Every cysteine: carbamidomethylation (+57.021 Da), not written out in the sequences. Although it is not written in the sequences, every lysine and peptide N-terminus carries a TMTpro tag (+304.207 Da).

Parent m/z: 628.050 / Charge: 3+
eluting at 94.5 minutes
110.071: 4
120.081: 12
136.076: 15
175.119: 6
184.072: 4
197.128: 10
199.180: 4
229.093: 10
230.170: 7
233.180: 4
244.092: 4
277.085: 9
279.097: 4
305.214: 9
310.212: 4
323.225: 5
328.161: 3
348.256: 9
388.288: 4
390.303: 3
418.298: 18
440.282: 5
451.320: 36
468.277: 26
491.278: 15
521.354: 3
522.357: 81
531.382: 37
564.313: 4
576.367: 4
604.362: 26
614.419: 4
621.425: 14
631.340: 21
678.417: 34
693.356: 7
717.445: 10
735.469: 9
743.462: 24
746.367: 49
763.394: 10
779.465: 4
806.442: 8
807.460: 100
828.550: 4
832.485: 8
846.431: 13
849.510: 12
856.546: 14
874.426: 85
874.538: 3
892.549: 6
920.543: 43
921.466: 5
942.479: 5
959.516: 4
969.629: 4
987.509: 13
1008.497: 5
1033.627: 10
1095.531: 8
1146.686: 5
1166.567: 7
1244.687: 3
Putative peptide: LIM[Oxidation]ELINNVAK - 99%
Explained intensity: 53%
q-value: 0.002
Precursor neutral mass: 1881.128 Da
Specificity: one end was not made by the enzyme
Fragment ions:
mz,ion
229.093,internal NN
277.085,internal M[Oxidation]E
305.214,tag ion
328.161,internal NNV
390.303,a1
418.298,b1
451.320,y1
522.357,y2
531.382,b2
614.419,b3-CH4SO
621.425,y3
678.417,b3
735.469,y4
743.462,b4-CH4SO
779.465,a4
807.460,b4
832.485,y5-NH3
849.510,y5
856.546,b5-CH4SO
892.549,a5
920.543,b5
969.629,b6-CH4SO
1033.627,b6
1244.687,b8-NH3

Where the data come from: The sample originates from Rattus norvegicus. Conditions of this sample: material: hippocampus; time: aged (70 weeks old at start); tmt mix: ethanol gavage and water gavage rats; fraction: 21. Digestion of the proteins employed trypsin. For these measurements the instrument was Q Exactive HF.